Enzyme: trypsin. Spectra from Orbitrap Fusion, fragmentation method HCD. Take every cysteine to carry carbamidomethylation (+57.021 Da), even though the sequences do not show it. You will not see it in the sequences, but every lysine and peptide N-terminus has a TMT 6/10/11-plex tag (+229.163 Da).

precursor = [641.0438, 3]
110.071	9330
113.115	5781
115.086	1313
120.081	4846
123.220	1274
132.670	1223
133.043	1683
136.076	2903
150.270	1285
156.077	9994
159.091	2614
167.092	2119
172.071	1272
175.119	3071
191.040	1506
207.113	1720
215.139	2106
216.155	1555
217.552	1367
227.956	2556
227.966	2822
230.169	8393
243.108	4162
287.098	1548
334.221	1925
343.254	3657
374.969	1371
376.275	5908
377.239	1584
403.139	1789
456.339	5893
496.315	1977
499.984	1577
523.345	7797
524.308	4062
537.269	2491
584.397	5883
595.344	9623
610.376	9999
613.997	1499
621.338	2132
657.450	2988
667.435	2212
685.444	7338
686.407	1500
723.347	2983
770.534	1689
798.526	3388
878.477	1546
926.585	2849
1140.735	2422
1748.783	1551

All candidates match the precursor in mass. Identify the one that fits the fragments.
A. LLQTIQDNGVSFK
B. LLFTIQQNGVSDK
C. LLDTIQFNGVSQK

A, which is LLQTIQDNGVSFK. Count of matched b and y ions: 9 for A, 3 for B and 3 for C.

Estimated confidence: 99%
Explained peaks:
immonium F 120.08
whole tag 230.17
int. DNG 287.10
b1 343.25
y1 376.28
b2 456.34
y2 523.35
b3 584.40
y3 610.38
a4 657.45
b4-H2O 667.44
b4 685.44
a5 770.53
b5 798.53
b6 926.59